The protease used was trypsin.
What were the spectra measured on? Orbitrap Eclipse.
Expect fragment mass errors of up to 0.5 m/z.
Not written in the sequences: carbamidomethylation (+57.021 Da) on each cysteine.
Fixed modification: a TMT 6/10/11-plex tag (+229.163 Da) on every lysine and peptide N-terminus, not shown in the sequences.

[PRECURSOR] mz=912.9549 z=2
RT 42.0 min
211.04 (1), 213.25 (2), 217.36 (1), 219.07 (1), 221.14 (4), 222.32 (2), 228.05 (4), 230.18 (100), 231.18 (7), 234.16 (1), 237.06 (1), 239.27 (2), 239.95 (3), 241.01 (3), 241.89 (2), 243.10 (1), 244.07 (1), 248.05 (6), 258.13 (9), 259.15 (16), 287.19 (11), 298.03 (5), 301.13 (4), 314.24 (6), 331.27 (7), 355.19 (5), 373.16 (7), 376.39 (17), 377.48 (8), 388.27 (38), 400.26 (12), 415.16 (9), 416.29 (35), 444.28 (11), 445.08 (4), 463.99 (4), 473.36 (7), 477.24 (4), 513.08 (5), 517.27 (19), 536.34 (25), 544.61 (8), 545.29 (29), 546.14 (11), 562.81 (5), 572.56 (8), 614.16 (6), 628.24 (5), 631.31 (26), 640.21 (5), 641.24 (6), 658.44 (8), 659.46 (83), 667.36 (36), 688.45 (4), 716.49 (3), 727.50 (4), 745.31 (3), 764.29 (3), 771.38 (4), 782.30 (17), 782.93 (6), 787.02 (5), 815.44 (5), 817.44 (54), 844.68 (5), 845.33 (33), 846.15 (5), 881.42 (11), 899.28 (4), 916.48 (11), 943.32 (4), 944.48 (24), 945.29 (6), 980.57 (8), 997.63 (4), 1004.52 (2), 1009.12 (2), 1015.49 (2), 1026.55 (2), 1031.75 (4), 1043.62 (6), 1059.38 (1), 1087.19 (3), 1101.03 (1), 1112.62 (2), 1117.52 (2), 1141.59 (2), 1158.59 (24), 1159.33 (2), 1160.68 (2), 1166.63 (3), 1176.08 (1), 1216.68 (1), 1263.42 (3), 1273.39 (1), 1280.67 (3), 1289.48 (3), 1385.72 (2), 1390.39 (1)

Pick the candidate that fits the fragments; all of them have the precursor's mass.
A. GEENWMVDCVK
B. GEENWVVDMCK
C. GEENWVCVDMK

B - GEENWVVDMCK. Per candidate, the matched b and y ions number 10 for A, 18 for B and 12 for C.

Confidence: 0.99
Annotation: 376.39 is y1; 536.34 is y2; 667.36 is y3; 782.30 is y4; 881.42 is y5; 980.57 is y6; 1166.63 is y7; 1280.67 is y8; 287.19 is b1; 416.29 is b2; 545.29 is b3; 659.46 is b4; 845.33 is b5; 944.48 is b6; 1043.62 is b7; 1158.59 is b8; 1289.48 is b9; 764.29 is y4-18; 641.24 is b4-18; 1026.55 is b7-17; 1141.59 is b8-17; 259.15 is a1; 388.27 is a2; 517.27 is a3; 631.31 is a4; 817.44 is a5; 916.48 is a6; 546.14 is b3 M+1; 846.15 is b5 M+1; 945.29 is b6 M+1